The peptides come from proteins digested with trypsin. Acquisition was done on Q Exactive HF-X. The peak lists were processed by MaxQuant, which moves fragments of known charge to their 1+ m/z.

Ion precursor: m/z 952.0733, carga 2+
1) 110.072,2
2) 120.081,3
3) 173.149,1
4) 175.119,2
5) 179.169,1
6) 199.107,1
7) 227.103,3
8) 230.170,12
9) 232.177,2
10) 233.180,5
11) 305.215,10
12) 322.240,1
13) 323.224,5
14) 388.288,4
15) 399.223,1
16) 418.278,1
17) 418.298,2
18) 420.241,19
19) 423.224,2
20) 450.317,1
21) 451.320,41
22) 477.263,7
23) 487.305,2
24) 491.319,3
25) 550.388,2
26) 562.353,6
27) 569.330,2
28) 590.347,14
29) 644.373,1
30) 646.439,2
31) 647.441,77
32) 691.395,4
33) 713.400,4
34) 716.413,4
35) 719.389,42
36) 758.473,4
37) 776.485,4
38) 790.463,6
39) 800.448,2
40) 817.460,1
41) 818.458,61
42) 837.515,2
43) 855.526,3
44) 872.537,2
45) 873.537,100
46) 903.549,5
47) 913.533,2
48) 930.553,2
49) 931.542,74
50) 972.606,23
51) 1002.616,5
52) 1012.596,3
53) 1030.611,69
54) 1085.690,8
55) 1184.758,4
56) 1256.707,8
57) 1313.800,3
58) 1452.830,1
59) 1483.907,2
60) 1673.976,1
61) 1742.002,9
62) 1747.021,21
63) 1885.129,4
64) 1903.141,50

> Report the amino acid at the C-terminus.
Lysine, K.

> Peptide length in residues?
Peptide length = 12 residues.

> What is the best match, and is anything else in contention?
* (tmtpro)-DGLEVIVPEPVK(tmtpro) [secure]

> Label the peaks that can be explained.
199.107 internal PE-CO | 227.103 internal PE | 305.215 intact tag | 399.223 internal GLEV | 420.241 b(1) | 423.224 internal VPEP | 451.320 y(1) | 477.263 b(2) | 550.388 y(2) | 562.353 a(3) | 590.347 b(3) | 647.441 y(3) | 691.395 a(4) | 719.389 b(4) | 758.473 y(4)-H2O | 776.485 y(4) | 790.463 a(5) | 800.448 b(5)-H2O | 818.458 b(5) | 855.526 y(5)-H2O | 873.537 y(5) | 903.549 a(6) | 913.533 b(6)-H2O | 931.542 b(6) | 972.606 y(6) | 1002.616 a(7) | 1012.596 b(7)-H2O | 1030.611 b(7) | 1085.690 y(7) | 1184.758 y(8) | 1256.707 b(9) | 1313.800 y(9) | 1452.830 b(11) | 1483.907 y(11) | 1903.141 prec

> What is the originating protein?
Titin (TTN, A0A9F5I8Y1), residues 12694 to 12705.

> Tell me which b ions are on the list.
b1, b2, b3, b4, b5, b6, b7, b9 and b11.

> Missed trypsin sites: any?
None were missed.

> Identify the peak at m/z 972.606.
The peak at m/z 972.606 is assigned to y(6), which represents the last 6 residues (VPEPVK), charge 1+.